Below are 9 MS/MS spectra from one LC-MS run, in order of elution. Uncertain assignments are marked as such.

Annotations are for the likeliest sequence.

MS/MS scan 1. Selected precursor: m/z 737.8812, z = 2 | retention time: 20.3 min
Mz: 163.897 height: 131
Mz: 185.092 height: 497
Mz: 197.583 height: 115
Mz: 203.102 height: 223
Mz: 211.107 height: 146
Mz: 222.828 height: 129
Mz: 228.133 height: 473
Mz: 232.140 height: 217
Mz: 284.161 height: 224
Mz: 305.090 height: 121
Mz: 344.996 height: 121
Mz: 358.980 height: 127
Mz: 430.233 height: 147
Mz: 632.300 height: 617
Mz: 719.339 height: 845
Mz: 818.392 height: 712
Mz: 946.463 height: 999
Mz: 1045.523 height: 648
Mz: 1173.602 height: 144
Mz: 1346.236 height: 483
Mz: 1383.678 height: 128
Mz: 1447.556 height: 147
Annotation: 211.107 = b2-NH3 | 228.133 = b2 | 232.140 = y2 | 946.463 = y10 | 1173.602 = y12
Match: NLANLASDTPAATGR selected as M+3
Confidence in the match: weak, 60%
Close rivals: NLAN(deam)LASDTPAATGR selected as M+2 (very weak, 5%)
A deamidated peptide is hard to tell from a heavier isotope of the unmodified one.

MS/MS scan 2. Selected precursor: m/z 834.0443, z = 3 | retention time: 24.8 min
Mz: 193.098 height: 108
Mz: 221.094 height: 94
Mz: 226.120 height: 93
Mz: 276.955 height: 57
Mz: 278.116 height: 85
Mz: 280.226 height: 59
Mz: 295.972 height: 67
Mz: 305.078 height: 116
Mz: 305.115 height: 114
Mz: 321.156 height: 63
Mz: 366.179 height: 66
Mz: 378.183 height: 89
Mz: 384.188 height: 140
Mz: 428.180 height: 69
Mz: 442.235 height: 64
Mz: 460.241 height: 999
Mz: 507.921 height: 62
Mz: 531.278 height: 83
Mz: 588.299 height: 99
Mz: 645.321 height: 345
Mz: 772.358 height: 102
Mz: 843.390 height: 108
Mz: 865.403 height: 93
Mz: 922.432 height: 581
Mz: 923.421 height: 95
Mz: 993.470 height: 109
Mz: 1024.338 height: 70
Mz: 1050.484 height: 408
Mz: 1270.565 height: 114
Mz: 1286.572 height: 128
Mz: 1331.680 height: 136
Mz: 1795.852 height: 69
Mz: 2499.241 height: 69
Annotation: 193.098 = int(GY-CO) | 221.094 = int(GY) | 226.120 = int(QP) | 278.116 = int(GYG) | 366.179 = b4-H2O | 384.188 = b4 | 442.235 = y4-H2O | 460.241 = y4 | 531.278 = y5 | 588.299 = y6 | 645.321 = y7 | 772.358 = b7 | 843.390 = b8 | 865.403 = y9 | 922.432 = y10 | 993.470 = y11 | 1050.484 = y12 | 1270.565 = y14 | 1286.572 = b15
Match: APSQPQYASGGGGAGYGAGGYGGAPSEK selected as M+1
Confidence in the match: strong, 90%

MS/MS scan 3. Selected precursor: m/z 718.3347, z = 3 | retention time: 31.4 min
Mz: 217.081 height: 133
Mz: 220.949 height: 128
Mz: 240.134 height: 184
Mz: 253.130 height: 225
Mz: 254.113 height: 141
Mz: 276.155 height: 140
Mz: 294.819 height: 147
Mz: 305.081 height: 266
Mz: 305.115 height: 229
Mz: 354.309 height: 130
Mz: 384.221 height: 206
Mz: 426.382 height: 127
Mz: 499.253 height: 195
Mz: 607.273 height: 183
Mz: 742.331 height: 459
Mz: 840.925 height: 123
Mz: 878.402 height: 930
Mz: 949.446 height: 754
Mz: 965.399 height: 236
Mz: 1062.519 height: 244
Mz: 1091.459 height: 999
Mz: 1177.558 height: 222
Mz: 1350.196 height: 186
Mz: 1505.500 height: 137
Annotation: 217.081 = int(SE) | 253.130 = b2-H2O | 254.113 = b2-NH3 | 276.155 = y2 | 384.221 = b3 | 499.253 = b4 | 742.331 = b6 | 878.402 = y7 | 949.446 = y8 | 1062.519 = y9 | 1091.459 = b9 | 1177.558 = y10
Match: (fo)-NKLDDQYADLASEEEKEK
Confidence in the match: weak, 40%

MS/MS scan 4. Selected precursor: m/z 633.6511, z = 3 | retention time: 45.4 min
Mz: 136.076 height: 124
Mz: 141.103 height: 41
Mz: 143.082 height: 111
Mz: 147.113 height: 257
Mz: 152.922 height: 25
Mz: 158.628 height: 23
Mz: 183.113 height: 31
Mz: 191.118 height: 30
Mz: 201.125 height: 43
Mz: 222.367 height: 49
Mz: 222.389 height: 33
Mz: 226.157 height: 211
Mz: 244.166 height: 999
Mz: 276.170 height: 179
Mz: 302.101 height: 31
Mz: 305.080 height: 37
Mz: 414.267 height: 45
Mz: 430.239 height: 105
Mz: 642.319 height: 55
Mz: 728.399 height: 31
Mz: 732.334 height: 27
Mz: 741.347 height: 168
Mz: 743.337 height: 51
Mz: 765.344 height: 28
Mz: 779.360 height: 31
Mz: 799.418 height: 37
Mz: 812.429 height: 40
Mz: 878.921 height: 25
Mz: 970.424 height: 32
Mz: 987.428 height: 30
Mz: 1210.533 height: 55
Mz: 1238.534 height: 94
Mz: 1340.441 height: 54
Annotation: 136.076 = immonium Y | 143.082 = b2 | 147.113 = y1 | 226.157 = y2-H2O | 244.166 = y2 | 276.170 = int(FK) | 414.267 = y4 | 728.399 = y8 | 732.334 = y15-H2O 2+ | 741.347 = y15 2+ | 743.337 = b15 2+ | 799.418 = y9 | 878.921 = y17 2+ | 987.428 = b9
Match: AAFKPAYEAIAAAGDAVPK + a calcium ion in place of two protons (+37.947 Da) (site open)
Confidence in the match: weak, 40%

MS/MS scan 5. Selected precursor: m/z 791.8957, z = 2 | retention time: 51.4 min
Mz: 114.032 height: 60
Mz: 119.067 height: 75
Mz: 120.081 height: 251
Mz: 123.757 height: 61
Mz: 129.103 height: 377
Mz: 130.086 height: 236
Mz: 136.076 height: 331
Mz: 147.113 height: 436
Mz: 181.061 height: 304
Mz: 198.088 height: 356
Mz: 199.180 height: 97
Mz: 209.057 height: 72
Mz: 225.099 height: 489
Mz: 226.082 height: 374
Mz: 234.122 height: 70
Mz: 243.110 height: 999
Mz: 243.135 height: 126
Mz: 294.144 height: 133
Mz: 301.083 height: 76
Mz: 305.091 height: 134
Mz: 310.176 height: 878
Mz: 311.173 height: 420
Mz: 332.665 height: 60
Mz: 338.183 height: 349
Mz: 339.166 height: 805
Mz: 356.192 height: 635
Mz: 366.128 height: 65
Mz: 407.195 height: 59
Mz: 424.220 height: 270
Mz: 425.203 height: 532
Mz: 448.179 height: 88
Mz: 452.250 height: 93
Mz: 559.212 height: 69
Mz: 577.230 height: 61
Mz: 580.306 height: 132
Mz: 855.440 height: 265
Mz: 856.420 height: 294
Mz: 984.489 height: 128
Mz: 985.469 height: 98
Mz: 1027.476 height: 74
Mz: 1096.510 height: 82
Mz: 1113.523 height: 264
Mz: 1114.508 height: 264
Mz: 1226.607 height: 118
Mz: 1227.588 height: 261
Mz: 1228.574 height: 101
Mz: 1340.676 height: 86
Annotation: 120.081 = immonium F | 129.103 = y1-H2O | 130.086 = y1-NH3 | 136.076 = immonium Y | 147.113 = y1 | 225.099 = b2-H2O | 226.082 = b2-NH3 | 243.110 = b2 | 243.135 = int(LE) | 310.176 = y2 | 338.183 = b3-H2O | 339.166 = b3-NH3 | 356.192 = b3 | 407.195 = y3-H2O | 425.203 = y3 | 452.250 = b4-NH3 | 580.306 = b5-H2O | 856.420 = y7 | 985.469 = y8 | 1027.476 = b9-H2O | 1114.508 = y9 | 1227.588 = y10 | 1340.676 = y11
Match: QNLLEEGNFIN(deam)YK
Confidence in the match: moderate, 65%
Close rivals: QNLLEEGN(deam)FINYK (very weak, 30%)
Localization is not certain.

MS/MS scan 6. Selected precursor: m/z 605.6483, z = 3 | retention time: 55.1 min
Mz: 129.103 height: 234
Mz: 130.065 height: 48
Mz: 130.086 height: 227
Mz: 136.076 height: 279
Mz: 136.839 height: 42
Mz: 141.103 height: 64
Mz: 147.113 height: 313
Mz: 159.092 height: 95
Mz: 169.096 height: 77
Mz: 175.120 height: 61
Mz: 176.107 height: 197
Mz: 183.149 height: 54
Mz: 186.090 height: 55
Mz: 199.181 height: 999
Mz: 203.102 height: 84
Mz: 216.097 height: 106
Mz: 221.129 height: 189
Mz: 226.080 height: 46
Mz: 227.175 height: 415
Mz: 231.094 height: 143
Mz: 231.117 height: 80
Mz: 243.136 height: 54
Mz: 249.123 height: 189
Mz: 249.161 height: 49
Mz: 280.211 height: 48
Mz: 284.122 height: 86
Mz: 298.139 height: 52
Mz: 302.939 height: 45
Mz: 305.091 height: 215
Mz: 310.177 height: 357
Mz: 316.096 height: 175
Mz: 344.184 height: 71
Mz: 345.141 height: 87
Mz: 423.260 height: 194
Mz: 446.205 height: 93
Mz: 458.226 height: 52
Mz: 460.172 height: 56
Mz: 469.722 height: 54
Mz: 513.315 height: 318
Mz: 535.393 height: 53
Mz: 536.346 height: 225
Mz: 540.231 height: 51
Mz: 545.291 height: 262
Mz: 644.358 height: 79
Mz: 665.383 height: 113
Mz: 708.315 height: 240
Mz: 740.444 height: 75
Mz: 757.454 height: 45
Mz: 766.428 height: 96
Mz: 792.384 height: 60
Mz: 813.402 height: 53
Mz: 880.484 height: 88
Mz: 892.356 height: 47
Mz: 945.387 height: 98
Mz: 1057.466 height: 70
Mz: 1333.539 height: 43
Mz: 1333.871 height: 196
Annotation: 129.103 = y1-H2O | 130.086 = y1-NH3 | 136.076 = immonium Y | 147.113 = y1 | 199.181 = a2 | 216.097 = int(TN) | 221.129 = int(FT-CO) | 227.175 = b2 | 243.136 = int(EL) | 249.123 = int(FT) | 310.177 = y2 | 344.184 = int(TEL) | 345.141 = int(TEN) | 423.260 = y3 | 458.226 = int(NTEL) | 536.346 = y4 | 665.383 = y5 | 766.428 = y6 | 880.484 = y7
Match: LIFTENDTNTELLYK selected as M+1
Confidence in the match: very strong, 98%

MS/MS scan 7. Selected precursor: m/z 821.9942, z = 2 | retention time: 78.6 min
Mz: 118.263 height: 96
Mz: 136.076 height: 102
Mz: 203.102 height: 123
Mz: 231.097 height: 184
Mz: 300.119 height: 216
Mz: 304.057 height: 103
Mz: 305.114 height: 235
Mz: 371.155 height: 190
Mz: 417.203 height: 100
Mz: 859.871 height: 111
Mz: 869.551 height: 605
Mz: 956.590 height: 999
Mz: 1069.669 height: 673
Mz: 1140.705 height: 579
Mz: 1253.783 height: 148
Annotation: 203.102 = a2 | 231.097 = b2 | 300.119 = b3-H2O | 371.155 = b4-H2O | 869.551 = y8 | 956.590 = y9 | 1069.669 = y10 | 1140.705 = y11 | 1253.783 = y12
Match: TESALALSGALQVLLR selected as M+1
Confidence in the match: strong, 90%

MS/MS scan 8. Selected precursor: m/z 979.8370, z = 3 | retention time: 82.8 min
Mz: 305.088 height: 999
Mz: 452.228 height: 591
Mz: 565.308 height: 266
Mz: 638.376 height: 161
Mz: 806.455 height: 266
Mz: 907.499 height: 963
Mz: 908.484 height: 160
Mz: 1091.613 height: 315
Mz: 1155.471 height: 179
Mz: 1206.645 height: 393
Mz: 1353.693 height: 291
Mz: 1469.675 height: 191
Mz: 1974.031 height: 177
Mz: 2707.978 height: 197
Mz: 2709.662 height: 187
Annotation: 452.228 = y3 | 565.308 = y4 | 806.455 = y6 | 907.499 = y7 | 1091.613 = y9 | 1206.645 = y10 | 1353.693 = y11
Match: DLM(ox)LTSHLQETIANFDIATQILYNR selected as M+1
Confidence in the match: strong, 85%

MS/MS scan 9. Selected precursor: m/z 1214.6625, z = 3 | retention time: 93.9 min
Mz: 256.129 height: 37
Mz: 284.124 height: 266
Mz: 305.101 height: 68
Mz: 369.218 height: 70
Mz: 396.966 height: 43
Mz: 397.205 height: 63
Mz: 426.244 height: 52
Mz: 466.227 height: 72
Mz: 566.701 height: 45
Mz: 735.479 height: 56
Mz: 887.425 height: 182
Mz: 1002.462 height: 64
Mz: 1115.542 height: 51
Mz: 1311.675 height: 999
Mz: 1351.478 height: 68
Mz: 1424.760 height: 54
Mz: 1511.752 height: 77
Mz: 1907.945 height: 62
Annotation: 284.124 = int(PGE) | 369.218 = y3 | 397.205 = int(PGEL) | 426.244 = y4 | 887.425 = y8 | 1002.462 = y9 | 1115.542 = y10 | 1311.675 = y12 | 1424.760 = y13
Match: STGLPLGLLLQPLAETQPGELSIPVLDFGEQGPPR selected as M+2
Confidence in the match: weak, 50%

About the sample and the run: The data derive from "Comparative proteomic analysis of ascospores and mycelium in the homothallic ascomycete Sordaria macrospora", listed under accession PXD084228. Organism of origin: Sordaria macrospora. The sample: genotype: wild type; medium: SWG medium. Proteins were digested with trypsin. MS instrument: Q Exactive HF | fragmentation: HCD.